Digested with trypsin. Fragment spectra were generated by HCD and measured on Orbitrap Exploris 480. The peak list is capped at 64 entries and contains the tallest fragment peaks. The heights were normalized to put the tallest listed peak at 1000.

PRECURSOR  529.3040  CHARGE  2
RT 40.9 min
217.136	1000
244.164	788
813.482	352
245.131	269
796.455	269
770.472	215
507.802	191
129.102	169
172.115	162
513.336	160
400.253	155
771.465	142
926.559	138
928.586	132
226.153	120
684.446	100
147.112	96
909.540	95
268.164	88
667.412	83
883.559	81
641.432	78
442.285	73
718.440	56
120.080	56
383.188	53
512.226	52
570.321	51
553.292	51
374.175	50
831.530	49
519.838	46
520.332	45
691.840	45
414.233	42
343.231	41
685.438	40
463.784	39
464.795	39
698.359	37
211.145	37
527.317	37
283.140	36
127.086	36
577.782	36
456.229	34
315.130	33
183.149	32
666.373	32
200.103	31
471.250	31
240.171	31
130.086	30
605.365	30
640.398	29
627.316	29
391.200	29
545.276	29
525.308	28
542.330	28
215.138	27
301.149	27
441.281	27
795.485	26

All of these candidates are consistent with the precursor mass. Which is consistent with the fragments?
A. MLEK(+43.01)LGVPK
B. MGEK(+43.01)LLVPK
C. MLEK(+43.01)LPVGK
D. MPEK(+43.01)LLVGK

MLEK(+43.01)LGVPK, candidate A. Matched b and y ion counts: 12 for A, 5 for B, 10 for C and 3 for D.

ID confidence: 90%
Labelled peaks: 217.136 (a2); 244.164 (y2); 813.482 (y7); 245.131 (b2); 796.455 (y7-NH3); 129.102 (y1-H2O); 513.336 (y5); 400.253 (y4); 926.559 (y8); 226.153 (y2-H2O); 684.446 (y6); 147.112 (y1); 909.540 (y8-NH3); 667.412 (y6-NH3); 374.175 (b3); 414.233 (int. LEK(+43.01)); 343.231 (y3); 463.784 (y8++); 698.359 (b6-NH3); 527.317 (int. LEK(+43.01)L); 283.140 (int. EK(+43.01)-H2O); 471.250 (int. EK(+43.01)LG); 130.086 (y1-NH3); 545.276 (b4); 301.149 (int. EK(+43.01)); 441.281 (int. K(+43.01)LGV)